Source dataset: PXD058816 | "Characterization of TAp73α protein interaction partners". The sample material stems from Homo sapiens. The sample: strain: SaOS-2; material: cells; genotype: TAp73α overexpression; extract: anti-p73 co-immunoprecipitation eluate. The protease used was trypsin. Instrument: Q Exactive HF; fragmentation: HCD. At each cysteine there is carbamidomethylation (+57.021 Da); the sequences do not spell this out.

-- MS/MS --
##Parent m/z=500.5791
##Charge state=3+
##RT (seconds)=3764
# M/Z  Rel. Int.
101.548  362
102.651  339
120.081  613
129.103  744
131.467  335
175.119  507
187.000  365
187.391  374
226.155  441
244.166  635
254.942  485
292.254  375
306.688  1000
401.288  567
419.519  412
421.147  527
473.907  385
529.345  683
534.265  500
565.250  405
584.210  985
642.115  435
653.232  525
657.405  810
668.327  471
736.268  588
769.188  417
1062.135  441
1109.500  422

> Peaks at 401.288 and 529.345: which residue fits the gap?
Taking the difference yields 128.057, in agreement with glutamine (Q), residue mass 128.059.

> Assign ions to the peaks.
b5 584.210; y5 657.405; y4 529.345; y3 401.288; b4 421.147; b6-H2O 653.232; y1 175.119

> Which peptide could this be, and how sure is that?
[Gln->pyro-Glu]-QGHDYSTAQQLLR, probability 0.99

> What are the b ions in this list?
b4 and b5.